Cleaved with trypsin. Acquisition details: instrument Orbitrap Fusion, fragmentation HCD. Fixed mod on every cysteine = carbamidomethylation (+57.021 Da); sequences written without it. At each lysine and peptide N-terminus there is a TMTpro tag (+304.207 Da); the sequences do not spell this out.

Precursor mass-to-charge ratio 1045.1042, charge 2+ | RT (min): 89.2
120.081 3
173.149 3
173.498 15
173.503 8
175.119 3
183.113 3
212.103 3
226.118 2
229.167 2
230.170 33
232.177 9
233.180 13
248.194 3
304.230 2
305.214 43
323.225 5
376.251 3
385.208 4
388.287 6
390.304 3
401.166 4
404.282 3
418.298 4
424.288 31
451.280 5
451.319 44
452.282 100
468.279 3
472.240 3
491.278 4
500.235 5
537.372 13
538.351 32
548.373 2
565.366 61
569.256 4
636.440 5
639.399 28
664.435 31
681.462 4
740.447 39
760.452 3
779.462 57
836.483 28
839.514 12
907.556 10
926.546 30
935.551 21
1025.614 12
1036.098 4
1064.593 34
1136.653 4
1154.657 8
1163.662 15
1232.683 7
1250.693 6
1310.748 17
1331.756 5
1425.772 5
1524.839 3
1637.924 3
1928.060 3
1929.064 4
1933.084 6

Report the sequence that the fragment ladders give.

The precursor is at m/z 1045.1042, its charge is 2+, and its neutral mass is 2088.194 Da.

The y-ion series, read from the C-terminus, with a start of 19.018 (water plus a proton):
y1 451.319: +432.301 = K(+304.21)
y2 538.351: +87.032 = S
y3 639.399: +101.048 = T
y4 740.447: +101.048 = T
y5 839.514: +99.067 = V
y6 926.546: +87.032 = S
y7 1025.614: +99.068 = V
y8 1154.657: +129.043 = E
y? 1310.748: +156.091 = possibly R, or G + V
y? 1425.772: +115.024 = D
y? 1524.839: +99.067 = V
y? 1637.924: +113.085 = L/I
From the last y ion up to MH+: 451.28 = F with the terminal +304.21

b ions in order from the N-terminus, measured from a proton (1.007):
b1 452.282: +451.275 = F with the terminal +304.21
b2 565.366: +113.084 = L/I
b3 664.435: +99.069 = V
b4 779.462: +115.027 = D
b5 836.483: +57.021 = G
b6 935.551: +99.068 = V
b7 1064.593: +129.042 = E
b8 1163.662: +99.069 = V
b9 1250.693: +87.031 = S

FIVDGVEVSVTTSK, calculated mass 2088.196 Da, is the peptide that was matched. These steps cannot tell L from I.

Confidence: 99%
Explained peaks:
452.28	b1
565.37	b2
779.46	b4
451.32	y1
305.21	cleaved tag
740.45	y4
1064.59	b7
538.35	y2
664.44	b3
424.29	a1
926.55	y6
836.48	b5
639.40	y3
935.55	b6
1310.75	y10
1163.66	b8
537.37	a2
1025.61	y7
839.51	y5
907.56	a6
1154.66	y8
1232.68	b9-H2O
1250.69	b9
636.44	a3
1331.76	b10-H2O
1425.77	y11
1036.10	prec-H2O++
385.21	int. IVDG
401.17	int. DGVE
1136.65	y8-H2O
1524.84	y12
1637.92	y13
120.08	imm(F)